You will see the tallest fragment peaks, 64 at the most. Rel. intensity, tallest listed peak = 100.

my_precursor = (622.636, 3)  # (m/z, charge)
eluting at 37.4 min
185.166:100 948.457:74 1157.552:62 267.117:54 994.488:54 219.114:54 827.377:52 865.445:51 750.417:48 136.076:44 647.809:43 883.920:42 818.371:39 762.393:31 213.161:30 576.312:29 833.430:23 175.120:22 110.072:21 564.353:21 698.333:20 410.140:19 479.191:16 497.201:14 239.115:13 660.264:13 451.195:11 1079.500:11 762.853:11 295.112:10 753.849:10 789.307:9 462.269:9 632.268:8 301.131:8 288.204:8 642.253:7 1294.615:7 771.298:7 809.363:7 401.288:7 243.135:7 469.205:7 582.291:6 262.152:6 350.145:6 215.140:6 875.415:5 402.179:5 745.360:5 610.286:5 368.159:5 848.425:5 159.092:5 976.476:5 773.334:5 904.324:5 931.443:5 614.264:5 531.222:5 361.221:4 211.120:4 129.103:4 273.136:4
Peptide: VLEETHYEN[+0.9840]GEYIIR, probability 0.99
Elemental formula: C83H124N20O29; Calculated monoisotopic mass: 1864.8843 Da; Matched intensity: 63%; Protein: cGMP-dependent protein kinase 1 (PRKG1, Q13976); Organism: Homo sapiens; Observed mass: 1864.886 Da; Order not shown by the fragments: G10-E11
Marked peaks: y1 = 175.12, y2 = 288.20, y3 = 401.29, y4 = 564.35, y6 = 750.42, y7 = 865.45, y8 = 994.49, y9 = 1157.55, y10 = 1294.62, y10^2+ = 647.81, y11^2+ = 698.33, y12^2+ = 762.85, y13^2+ = 827.38, y14^2+ = 883.92, b2 = 213.16, y7-17 = 848.43, y8-18 = 976.48, y12-18^2+ = 753.85, y13-18^2+ = 818.37, a2 = 185.17, int TH-28 = 211.12, int LE-28 = 215.14, int TH = 239.12, int LE = 243.14, int HY-28 = 273.14, int HY = 301.13, int ETH-18 = 350.15, int ETH = 368.16, int THY = 402.18, int EETH = 497.20, int ETHY = 531.22, Imm-H = 110.07, Imm-Y = 136.08

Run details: Derived from Homo sapiens. Which fragmentation method? HCD.